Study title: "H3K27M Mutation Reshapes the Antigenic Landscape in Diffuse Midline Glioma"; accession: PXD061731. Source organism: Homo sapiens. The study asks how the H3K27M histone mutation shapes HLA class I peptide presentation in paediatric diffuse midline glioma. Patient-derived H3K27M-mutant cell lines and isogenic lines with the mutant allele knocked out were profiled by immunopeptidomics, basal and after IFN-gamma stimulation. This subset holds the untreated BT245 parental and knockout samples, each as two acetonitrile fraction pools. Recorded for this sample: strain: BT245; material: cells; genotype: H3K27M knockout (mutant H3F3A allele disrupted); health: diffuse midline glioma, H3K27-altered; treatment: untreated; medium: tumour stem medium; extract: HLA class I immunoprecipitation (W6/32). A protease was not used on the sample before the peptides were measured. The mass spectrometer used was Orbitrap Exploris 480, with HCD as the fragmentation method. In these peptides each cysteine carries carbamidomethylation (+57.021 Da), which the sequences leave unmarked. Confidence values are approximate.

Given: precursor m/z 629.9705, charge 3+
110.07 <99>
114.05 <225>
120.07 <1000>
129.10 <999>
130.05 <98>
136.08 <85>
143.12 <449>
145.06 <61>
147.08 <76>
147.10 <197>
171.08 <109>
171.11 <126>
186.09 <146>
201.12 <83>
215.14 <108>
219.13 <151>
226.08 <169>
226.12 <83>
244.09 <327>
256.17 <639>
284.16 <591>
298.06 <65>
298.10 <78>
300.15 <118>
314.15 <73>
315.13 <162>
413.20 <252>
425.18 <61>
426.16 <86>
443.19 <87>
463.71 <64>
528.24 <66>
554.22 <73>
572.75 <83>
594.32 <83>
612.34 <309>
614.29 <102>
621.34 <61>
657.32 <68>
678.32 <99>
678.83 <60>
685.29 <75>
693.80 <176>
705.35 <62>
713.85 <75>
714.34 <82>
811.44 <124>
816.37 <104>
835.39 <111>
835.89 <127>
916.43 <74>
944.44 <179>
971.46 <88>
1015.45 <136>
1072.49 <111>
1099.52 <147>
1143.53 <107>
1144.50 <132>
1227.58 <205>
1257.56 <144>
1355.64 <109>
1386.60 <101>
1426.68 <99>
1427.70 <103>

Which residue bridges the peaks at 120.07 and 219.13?
Gap of 99.06 observed, consistent with residue mass 99.07 for valine (V).

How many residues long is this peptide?
Its length is 16 residues.

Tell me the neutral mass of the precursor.
Using (m/z − 1.00728) × 3, the mass is 1886.890 Da.

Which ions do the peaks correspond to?
y1 +T (120.07), y2 +V (219.13), b1 +(ac)-A (114.05), b2 +G (171.08), b3 +I (284.16), b4 +E (413.20), b7 +LER (811.44), b8 +C (971.46), b9 +Q (1099.52), b10 +Q (1227.58), b10^2+ (614.29), b11 +Q (1355.64), b11^2+ (678.32), b12 +A (1426.68), b12^2+ (713.85), b14^2+ +NE (835.39), y2-18 (201.12), a3 (256.17), precursor^2+ (944.44), int. GIE (300.15), int. QAN (314.15), int. ANE (315.13), int. QANE (443.19), b14^2+ iso1 (835.89), b12 iso1 (1427.70)

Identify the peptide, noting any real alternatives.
{"(ac)-AGIELERCQQQANEVT": 0.99}

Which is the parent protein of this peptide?
Vesicle-associated membrane protein 5 (VAMP5, O95183), residues 2 to 17.

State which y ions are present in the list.
y1 and y2.

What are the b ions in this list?
b1, b2, b3, b4, b7, b8, b9, b10, b11, b12 and b14.

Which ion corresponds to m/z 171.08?
The peak at m/z 171.08 is assigned to b2, which represents the first 2 residues (AG), charge 1+.